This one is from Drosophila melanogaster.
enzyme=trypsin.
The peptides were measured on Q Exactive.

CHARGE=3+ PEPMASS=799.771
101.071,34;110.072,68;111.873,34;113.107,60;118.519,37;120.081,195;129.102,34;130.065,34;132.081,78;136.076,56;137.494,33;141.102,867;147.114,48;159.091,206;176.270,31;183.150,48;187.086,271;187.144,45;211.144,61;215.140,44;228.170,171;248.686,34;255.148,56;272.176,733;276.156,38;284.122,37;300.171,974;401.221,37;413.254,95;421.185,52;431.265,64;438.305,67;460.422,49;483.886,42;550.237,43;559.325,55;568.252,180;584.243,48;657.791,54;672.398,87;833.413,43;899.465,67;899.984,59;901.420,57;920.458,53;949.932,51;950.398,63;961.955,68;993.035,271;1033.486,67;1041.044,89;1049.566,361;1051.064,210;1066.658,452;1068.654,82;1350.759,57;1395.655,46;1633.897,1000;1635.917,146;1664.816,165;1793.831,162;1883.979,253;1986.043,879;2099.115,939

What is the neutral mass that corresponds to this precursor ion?
2396.291 Da, the result of (m/z minus 1.00728) times 3.

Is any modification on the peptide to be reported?
None.

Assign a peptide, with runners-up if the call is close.
* LWLTSYPADHFPVVVLQNGIK | 99%

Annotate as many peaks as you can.
ion	m/z
y1	147.114
y4	431.265
y5	559.325
y6	672.398
y10	1066.658
y15	1633.897
y17	1883.979
y18++	993.035
y19++	1049.566
b2	300.171
b3	413.254
b18++	1041.044
y1-H2O	129.102
a2	272.176
internal LT-CO	187.144
internal LT	215.140
internal PAD	284.122
internal WLT	401.221
internal PADH	421.185
internal PADHF	568.252
Q immonium	101.071
H immonium	110.072
F immonium	120.081
Y immonium	136.076
W immonium	159.091

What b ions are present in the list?
b2, b3 and b18.

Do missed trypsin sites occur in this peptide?
No missed cleavages.

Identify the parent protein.
Dynein axonemal heavy chain 7 (Dhc36C, A0A6H2EJG3), residues 3505 to 3525.